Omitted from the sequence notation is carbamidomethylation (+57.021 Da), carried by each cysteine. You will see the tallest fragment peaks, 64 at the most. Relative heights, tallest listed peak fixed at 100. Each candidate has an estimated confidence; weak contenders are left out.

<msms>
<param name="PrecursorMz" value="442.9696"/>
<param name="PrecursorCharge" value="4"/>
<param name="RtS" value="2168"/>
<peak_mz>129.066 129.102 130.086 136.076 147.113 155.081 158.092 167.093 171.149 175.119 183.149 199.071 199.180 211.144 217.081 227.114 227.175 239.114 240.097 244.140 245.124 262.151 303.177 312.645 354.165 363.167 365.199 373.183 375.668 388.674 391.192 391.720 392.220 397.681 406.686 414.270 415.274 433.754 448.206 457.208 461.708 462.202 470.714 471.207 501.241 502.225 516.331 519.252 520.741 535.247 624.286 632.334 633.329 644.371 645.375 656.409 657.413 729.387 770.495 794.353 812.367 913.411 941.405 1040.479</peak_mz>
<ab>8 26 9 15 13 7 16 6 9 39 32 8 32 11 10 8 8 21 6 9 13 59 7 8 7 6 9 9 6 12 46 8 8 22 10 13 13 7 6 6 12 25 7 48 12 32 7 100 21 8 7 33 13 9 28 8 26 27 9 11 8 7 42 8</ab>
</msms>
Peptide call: SRHENTSQ(deam)VPLQESR
Reliability: very strong
Mods: deamidation on Q8 | Chemical formula: C71H117N25O28 | Theoretical neutral mass: 1767.8500 Da | Precursor mass error: -0.4 ppm | Intensity explained: 65% | Bonds covered: 11 of 14 | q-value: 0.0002
Explained peaks: {"519.252": "y4", "262.151": "y2", "471.207": "b8++", "391.192": "y3", "941.405": "b8", "175.119": "y1", "632.334": "y5", "502.225": "y4-NH3", "183.149": "int(PL-CO)", "729.387": "y6", "462.202": "b8-H2O++", "397.681": "b7-H2O++", "520.741": "b9++", "158.092": "y1-NH3", "245.124": "y2-NH3", "501.241": "y4-H2O", "794.353": "b7-H2O", "211.144": "int(PL)", "217.081": "int(SQ(deam))", "406.686": "b7++", "373.183": "y3-H2O", "244.140": "b2", "365.199": "y6++", "227.114": "b2-NH3", "1040.479": "b9", "199.071": "int(SQ(deam)-H2O)", "312.645": "b5++", "812.367": "b7", "624.286": "b5", "913.411": "a8", "354.165": "b6-H2O++", "363.167": "b6++"}

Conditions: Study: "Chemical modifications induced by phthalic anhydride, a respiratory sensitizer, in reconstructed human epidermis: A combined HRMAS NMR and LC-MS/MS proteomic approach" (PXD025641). Sample species: Homo sapiens. Sample conditions: material: reconstructed human epidermis; treatment: phthalic anhydride (13C). Digest: trypsin. Data acquired on Q Exactive HF.